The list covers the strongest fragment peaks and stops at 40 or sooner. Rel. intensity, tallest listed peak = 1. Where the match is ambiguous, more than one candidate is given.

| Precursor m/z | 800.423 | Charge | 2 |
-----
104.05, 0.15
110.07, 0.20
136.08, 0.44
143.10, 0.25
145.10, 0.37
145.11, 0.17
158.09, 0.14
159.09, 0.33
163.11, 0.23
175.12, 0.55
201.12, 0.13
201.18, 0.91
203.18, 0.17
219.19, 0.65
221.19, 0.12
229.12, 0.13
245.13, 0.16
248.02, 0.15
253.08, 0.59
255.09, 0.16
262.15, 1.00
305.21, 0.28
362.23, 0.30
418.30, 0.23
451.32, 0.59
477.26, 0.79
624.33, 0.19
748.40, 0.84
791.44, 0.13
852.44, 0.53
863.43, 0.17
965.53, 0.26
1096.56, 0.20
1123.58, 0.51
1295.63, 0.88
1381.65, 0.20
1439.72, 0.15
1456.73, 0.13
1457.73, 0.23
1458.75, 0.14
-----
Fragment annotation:
175.12,y1+ +R
262.15,y2+ +S
748.40,y6+
863.43,y7+ +D
1123.58,y9+ +FL
362.23,b1+ +(+304.21)-G
477.26,b2+ +D
624.33,b3+ +F
852.44,b5+ +LD
965.53,b6+ +L
1096.56,b7+ +M
158.09,y1-NH3+
245.13,y2-NH3+
201.12,LD-CO internal
229.12,LD internal
104.05,immonium M
305.21,cleaved tag
Interpretation: (+304.21)-GDFLDLMIESR
ID confidence: near certain, 99%
Share of listed intensity explained: 46%; Bonds covered: 9 of 10; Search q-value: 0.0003; Precursor neutral mass: 1598.831 Da; Order not shown by the fragments: I8-E9

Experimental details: Organism: Penaeus vannamei. Proteins were cut into peptides with trypsin. MS/MS acquired on Q Exactive HF.